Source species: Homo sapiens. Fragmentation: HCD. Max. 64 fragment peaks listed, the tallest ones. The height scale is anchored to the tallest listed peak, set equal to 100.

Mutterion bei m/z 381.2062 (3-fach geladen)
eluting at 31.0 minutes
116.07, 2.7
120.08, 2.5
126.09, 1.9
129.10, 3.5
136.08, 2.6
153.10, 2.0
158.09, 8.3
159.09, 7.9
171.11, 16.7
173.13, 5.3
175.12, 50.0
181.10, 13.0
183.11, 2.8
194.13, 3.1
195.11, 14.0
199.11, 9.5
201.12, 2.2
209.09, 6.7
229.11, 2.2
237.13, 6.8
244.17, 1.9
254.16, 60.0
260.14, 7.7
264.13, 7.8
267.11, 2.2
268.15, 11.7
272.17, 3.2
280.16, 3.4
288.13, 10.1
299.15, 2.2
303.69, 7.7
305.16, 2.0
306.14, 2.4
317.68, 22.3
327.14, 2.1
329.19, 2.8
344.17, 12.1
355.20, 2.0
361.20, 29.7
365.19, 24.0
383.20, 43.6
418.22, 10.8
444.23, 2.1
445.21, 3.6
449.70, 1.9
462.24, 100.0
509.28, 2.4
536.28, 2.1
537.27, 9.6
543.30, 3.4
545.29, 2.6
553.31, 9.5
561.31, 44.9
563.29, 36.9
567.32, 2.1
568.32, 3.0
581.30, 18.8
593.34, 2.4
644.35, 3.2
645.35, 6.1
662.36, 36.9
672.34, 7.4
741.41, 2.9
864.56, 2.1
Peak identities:
| m/z | ion |
|---|---|
| 175.12 | y1 |
| 361.20 | y2 |
| 462.24 | y3 |
| 561.31 | y4 |
| 662.36 | y5 |
| 254.16 | b2 |
| 383.20 | b3 |
| 581.30 | b5 |
| 158.09 | y1-NH3 |
| 344.17 | y2-NH3 |
| 444.23 | y3-H2O |
| 445.21 | y3-NH3 |
| 543.30 | y4-H2O |
| 644.35 | y5-H2O |
| 237.13 | b2-NH3 |
| 365.19 | b3-H2O |
| 563.29 | b5-H2O |
| 355.20 | a3 |
| 553.31 | a5 |
| 171.11 | internal-PT-CO |
| 173.13 | internal-TV-CO |
| 181.10 | internal-PT-H2O |
| 183.11 | internal-TV-H2O |
| 199.11 | internal-PT |
| 201.12 | internal-TV |
| 260.14 | internal-TW-CO |
| 288.13 | internal-TW |
| 159.09 | imm. W |
Call: RPEPTVTWR
Match probability: 99%
Modifications: none
Molecular formula: C51H80N16O14
Monoisotopic mass: 1140.6040 Da
Error: -6.3 ppm
Matched intensity: 77%